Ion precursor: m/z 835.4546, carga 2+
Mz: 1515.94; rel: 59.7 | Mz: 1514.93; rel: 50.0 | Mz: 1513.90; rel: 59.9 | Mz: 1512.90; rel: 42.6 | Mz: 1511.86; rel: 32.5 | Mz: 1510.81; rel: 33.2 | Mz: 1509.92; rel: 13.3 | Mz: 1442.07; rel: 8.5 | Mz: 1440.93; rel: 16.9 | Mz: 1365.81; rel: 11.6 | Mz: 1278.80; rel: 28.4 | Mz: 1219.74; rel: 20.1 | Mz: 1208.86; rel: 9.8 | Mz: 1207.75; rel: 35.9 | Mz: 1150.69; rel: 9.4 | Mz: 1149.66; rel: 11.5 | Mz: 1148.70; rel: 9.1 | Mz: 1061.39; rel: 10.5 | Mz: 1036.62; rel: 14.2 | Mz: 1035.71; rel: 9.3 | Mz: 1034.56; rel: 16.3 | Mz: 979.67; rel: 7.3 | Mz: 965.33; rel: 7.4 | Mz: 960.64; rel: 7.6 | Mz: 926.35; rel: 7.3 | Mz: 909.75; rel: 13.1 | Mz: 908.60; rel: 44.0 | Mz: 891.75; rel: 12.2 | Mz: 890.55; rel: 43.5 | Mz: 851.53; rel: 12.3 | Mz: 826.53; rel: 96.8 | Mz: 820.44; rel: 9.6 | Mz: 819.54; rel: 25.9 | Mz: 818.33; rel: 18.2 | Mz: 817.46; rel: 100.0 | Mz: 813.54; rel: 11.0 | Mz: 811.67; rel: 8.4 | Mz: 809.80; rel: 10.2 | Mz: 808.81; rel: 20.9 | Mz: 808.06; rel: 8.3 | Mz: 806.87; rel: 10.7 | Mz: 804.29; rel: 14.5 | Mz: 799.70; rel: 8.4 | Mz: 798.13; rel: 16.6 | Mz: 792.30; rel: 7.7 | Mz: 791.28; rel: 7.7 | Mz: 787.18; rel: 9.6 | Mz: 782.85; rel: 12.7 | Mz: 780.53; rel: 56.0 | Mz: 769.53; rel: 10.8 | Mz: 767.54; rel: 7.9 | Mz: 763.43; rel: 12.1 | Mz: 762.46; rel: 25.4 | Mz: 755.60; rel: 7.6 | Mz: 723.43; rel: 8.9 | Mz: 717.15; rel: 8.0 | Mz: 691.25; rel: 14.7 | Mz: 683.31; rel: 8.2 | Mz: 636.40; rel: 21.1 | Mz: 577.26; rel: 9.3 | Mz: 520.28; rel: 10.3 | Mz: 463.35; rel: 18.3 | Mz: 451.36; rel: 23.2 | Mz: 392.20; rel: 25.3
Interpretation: (tmtpro)-SAGGGGAGAGSGGAK(tmtpro)
Posterior probability: 99%
Runners-up: none close
Formula: C56[13C]14H118N18[15N]4O24
Monoisotopic mass: 1668.9040 Da
Mass error: -5.6 ppm
Share of listed intensity explained: 47%
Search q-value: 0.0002
Source protein: Forkhead box protein F2 (FOXF2, Q12947)
Protein positions: 75-89
Protein's organism: Homo sapiens
Fragment assignments:
- b1, 392.20
- y1, 451.36
- b2, 463.35
- b3, 520.28
- b4, 577.26
- y4, 636.40
- y5, 723.43
- b7, 762.46
- b7 isotope, 763.43
- y6, 780.53
- b8, 819.54
- b8 isotope, 820.44
- parent-H2O^2+, 826.53
- y7, 851.53
- b9, 890.55
- y8, 908.60
- y8 isotope, 909.75
- y9, 979.67
- b11, 1034.56
- b11 isotope, 1035.71
- y10, 1036.62
- b13, 1148.70
- y12, 1150.69
- y13, 1207.75
- y13 isotope, 1208.86
- b14, 1219.74
- y14, 1278.80

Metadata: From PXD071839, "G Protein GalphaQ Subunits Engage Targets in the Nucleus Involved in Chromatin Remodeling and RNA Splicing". This one is from Homo sapiens. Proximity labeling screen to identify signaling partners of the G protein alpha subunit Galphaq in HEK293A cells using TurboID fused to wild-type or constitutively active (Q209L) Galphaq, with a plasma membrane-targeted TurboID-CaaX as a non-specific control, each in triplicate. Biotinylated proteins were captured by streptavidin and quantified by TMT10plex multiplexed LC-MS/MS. The digestion used trypsin. Instrument = Orbitrap Fusion; fragmentation = CID. Fragment masses are of low resolution, good to about 0.5 m/z.